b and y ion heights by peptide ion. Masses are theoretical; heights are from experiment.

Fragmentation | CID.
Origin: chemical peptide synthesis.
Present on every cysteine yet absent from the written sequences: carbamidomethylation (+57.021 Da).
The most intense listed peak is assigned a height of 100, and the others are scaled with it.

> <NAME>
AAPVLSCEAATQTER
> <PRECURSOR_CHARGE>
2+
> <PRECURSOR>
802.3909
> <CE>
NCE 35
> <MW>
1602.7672
Mass,intensity,label
240.134,1,b3
304.162,2,y2
339.203,3,b4
405.209,9,y3
452.287,9,b5
453.220,1,y8^2
533.235,11,y9^2
533.268,11,y4
539.319,5,b6
633.293,1,y11^2
634.315,27,y5
682.827,1,y12^2
699.349,3,b7
705.353,19,y6
731.354,100,y13^2
776.390,14,y7
828.392,8,b8
899.429,16,b9
905.432,7,y8
970.466,19,b10
1065.463,12,y9
1071.514,11,b11
1152.495,25,y10
1199.573,8,b12
1265.579,12,y11
1300.620,3,b13
1364.647,1,y12
1429.663,3,b14
1461.700,1,y13

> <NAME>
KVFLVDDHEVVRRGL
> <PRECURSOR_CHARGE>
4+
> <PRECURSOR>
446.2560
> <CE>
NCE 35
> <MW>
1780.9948
Mass,intensity,label
132.102,1,y1
173.116,1,y3^2
189.123,1,y2
228.171,1,b2
251.166,1,y4^2
276.840,1,y7^3
294.199,1,b5^2
300.701,1,y5^2
318.840,1,b8^3
345.224,1,y3
350.235,6,y6^2
351.713,1,b6^2
360.868,100,y9^3
375.239,1,b3
399.211,10,y10^3
409.226,3,b7^2
414.756,13,y7^2
469.928,12,y12^3
477.756,1,b8^2
483.286,15,y8^2
488.323,10,b4
501.326,1,y4
518.951,57,y13^3
531.967,1,b13^3
540.799,11,y9^2
542.277,3,b9^2
550.974,1,b14^3
587.392,2,b5
591.811,1,b10^2
598.313,38,y10^2
600.394,1,y5
641.346,1,b11^2
647.847,36,y11^2
699.462,1,y6
702.419,11,b6
704.389,31,y12^2
719.396,1,b12^2
777.923,4,y13^2
817.445,2,b7
827.457,1,y14^2
828.505,1,y7
965.564,1,y8

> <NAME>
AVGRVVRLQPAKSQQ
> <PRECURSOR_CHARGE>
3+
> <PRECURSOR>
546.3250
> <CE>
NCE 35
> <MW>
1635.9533
Mass,intensity,label
171.113,1,b2
228.134,1,b3
242.156,1,b5^2
275.135,1,y2
281.153,2,y5^2
291.690,1,b6^2
329.680,1,y6^2
362.167,1,y3
369.740,5,b7^2
384.235,1,b4
426.282,2,b8^2
450.251,1,y8^2
483.304,1,b5
490.262,27,y4
490.312,27,b9^2
538.838,1,b10^2
561.299,5,y5
574.357,34,b11^2
577.836,1,y10^2
627.370,4,y11^2
638.404,60,b12^2
658.352,15,y6
681.920,8,b13^2
733.931,1,y13^2
745.949,100,b14^2
783.465,1,y14^2
786.410,1,y7
851.557,1,b8
899.495,1,y8
979.616,1,b9

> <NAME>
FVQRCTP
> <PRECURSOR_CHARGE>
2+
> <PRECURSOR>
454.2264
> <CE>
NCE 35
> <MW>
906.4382
Mass,intensity,label
217.118,3,y2
247.144,16,b2
266.156,1,b4^2
331.158,2,y5^2
346.171,1,b5^2
375.203,6,b3
377.149,1,y3
380.692,2,y6^2
396.695,59,b6^2
531.304,2,b4
533.250,7,y4
661.309,40,y5
691.334,4,b5
760.377,1,y6
792.382,100,b6

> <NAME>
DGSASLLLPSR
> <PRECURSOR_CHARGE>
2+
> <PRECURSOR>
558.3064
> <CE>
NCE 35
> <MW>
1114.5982
Mass,intensity,label
173.056,1,b2
175.119,2,y1
260.088,1,b3
262.151,1,y2
293.190,1,y5^2
331.125,3,b4
349.732,1,y6^2
359.204,100,y3
393.248,1,y7^2
418.157,5,b5
472.282,79,y9^2
472.288,79,y4
500.793,1,y10^2
531.241,21,b6
585.372,47,y5
644.325,48,b7
698.456,15,y6
757.409,68,b8
785.488,18,y7
854.462,2,b9
856.525,3,y8
941.494,1,b10
943.557,1,y9
1000.579,1,y10

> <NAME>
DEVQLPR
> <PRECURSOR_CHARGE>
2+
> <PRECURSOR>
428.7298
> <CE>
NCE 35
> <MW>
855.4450
Mass,intensity,label
175.119,1,y1
245.077,74,b2
257.161,1,y4^2
272.172,44,y2
306.695,24,y5^2
344.145,51,b3
371.216,1,y6^2
385.256,48,y3
472.204,17,b4
513.314,100,y4
585.288,24,b5
612.383,82,y5
682.341,1,b6
741.425,1,y6

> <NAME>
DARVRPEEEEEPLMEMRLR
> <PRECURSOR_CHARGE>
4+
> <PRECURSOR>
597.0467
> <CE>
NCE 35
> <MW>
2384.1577
Mass,intensity,label
172.090,1,b3^2
175.119,2,y1
187.071,1,b2
192.453,1,y4^3
200.119,1,b5^3
221.624,1,b4^2
232.470,1,b6^3
235.467,1,y5^3
275.484,1,b7^3
288.176,31,y4^2
288.203,31,y2
299.675,1,b5^2
318.498,1,b8^3
343.172,2,b3
348.201,1,b6^2
361.512,1,b9^3
392.207,1,y9^3
404.527,1,b10^3
418.217,5,y6^2
435.221,1,y10^3
442.241,1,b4
444.304,1,y3
447.541,1,b11^3
474.760,2,y7^2
477.244,5,b8^2
479.892,1,b12^3
517.586,2,b13^3
541.765,3,b9^2
564.264,8,y13^3
575.345,7,y4
587.807,2,y9^2
596.615,1,y14^3
598.342,1,b5
604.281,1,b15^3
606.286,4,b10^2
647.961,1,b16^3
648.649,5,y15^3
652.328,16,y10^2
670.807,32,b11^2
695.395,2,b6
699.995,24,b17^3
704.387,100,y5
716.850,15,y11^2
719.334,10,b12^2
733.705,1,y17^3
757.384,1,y18^3
775.876,14,b13^2
781.371,14,y12^2
824.437,1,b7
835.428,4,y6
841.396,6,b14^2
845.892,2,y13^2
894.419,10,y14^2
905.917,22,b15^2
948.512,1,y7
953.480,1,b8
971.438,1,b16^2
972.469,1,y15^2
1045.565,1,y8
1049.488,1,b17^2
1082.522,1,b9
1135.573,1,y18^2
1174.607,1,y9
1211.565,1,b10
1303.650,1,y10
1340.608,1,b11

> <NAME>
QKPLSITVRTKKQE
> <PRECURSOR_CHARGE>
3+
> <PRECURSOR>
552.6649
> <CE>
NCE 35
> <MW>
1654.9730
Mass,intensity,label
234.152,1,b4^2
257.161,3,b2
276.119,15,y2
317.182,1,y5^2
334.211,1,b6^2
354.214,2,b3
384.734,4,b7^2
395.233,4,y6^2
404.214,16,y3
434.269,3,b8^2
444.767,7,y7^2
467.298,100,b4
495.291,23,y8^2
512.319,10,b9^2
532.309,25,y4
551.833,3,y9^2
554.330,1,b5
562.843,7,b10^2
595.349,60,y10^2
626.890,33,b11^2
633.357,7,y5
651.891,15,y11^2
667.414,2,b6
690.938,7,b12^2
768.461,2,b7
789.458,4,y6
867.530,1,b8
888.526,5,y7
989.574,2,y8
1102.658,1,y9
1124.679,6,b10
1189.690,1,y10

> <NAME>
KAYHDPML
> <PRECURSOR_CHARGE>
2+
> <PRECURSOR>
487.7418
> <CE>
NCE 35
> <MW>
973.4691
Mass,intensity,label
200.139,1,b2
263.142,6,y2
306.644,1,y5^2
308.148,1,b5^2
356.674,7,b6^2
360.195,55,y3
363.203,3,b3
388.176,1,y6^2
422.195,100,b7^2
475.222,12,y4
500.262,13,b4
612.281,6,y5
615.289,79,b5
712.341,5,b6
775.344,4,y6
843.382,18,b7
846.381,27,y7

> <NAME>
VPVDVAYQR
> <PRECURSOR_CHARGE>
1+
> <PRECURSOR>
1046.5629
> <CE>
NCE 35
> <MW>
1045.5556
Mass,intensity,label
296.197,1,b3
303.178,1,y2
411.224,5,b4
466.241,1,y3
510.292,2,b5
537.278,3,y4
581.329,3,b6
636.346,100,y5
744.393,2,b7
751.373,8,y6
850.442,2,y7
872.451,4,b8
947.495,2,y8

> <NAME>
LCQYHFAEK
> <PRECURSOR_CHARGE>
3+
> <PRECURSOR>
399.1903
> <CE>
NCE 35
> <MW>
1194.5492
Mass,intensity,label
147.113,4,y1
174.100,1,y3^2
247.634,1,y4^2
274.122,15,b2
276.155,2,y2
316.164,6,y5^2
347.193,6,y3
351.655,11,b5^2
402.181,1,b3
425.189,3,b6^2
460.708,5,b7^2
461.725,18,y7^2
494.261,18,y4
525.229,9,b8^2
541.740,100,y8^2
565.244,2,b4
631.320,5,y5
702.303,2,b5
794.383,4,y6
849.371,1,b6
920.408,1,b7
922.442,1,y7
1049.451,1,b8

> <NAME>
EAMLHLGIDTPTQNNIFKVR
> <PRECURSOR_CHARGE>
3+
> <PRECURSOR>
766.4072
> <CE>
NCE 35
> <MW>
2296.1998
Mass,intensity,label
274.187,2,y2
275.179,1,y4^2
291.639,1,b5^2
332.127,5,b3
388.742,2,y6^2
402.282,5,y3
433.234,1,b8^2
445.212,3,b4
509.793,3,y8^2
541.271,2,b10^2
549.351,18,y4
560.317,2,y9^2
582.270,13,b5
640.321,3,b12^2
659.367,54,y11^2
662.435,10,y5
695.354,30,b6
704.350,2,b13^2
716.881,24,y12^2
752.376,9,b7
761.372,2,b14^2
776.478,5,y6
801.934,100,y14^2
818.393,4,b15^2
858.476,67,y15^2
865.460,13,b8
874.935,5,b16^2
890.521,15,y7
927.005,57,y16^2
948.470,5,b17^2
980.487,20,b9
1012.517,2,b18^2
1018.579,7,y8
1049.067,7,y18^2
1081.535,8,b10
1084.586,2,y19^2
1119.627,6,y9
1216.680,4,y10
1279.635,1,b12
1407.694,1,b13
1521.737,1,b14
1602.860,1,y14

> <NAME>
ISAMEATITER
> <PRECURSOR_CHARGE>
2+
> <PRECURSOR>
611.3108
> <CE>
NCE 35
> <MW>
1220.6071
Mass,intensity,label
175.119,11,y1
201.123,17,b2
272.160,16,b3
304.162,21,y2
310.174,3,y5^2
403.201,23,b4
405.209,84,y3
410.214,3,y7^2
511.253,32,y9^2
518.293,60,y4
532.244,34,b5
603.281,37,b6
619.341,73,y5
690.378,100,y6
704.328,20,b7
817.412,20,b8
819.421,98,y7
918.460,7,b9
950.461,46,y8
1021.498,59,y9
1047.503,9,b10
1108.530,20,y10

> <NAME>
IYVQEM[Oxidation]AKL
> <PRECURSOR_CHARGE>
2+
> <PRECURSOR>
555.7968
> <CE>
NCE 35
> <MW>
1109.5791
Mass,intensity,label
260.197,9,y2
277.155,51,b2
304.160,1,y5^2
331.234,6,y3
368.189,1,y6^2
376.223,16,b3
417.723,11,y7^2
478.269,8,y4
490.250,50,b8^2
499.255,15,y8^2
504.282,10,b4
607.312,14,y5
633.324,5,b5
735.371,36,y6
780.360,6,b6
834.439,100,y7
851.397,36,b7
979.492,8,b8
997.502,8,y8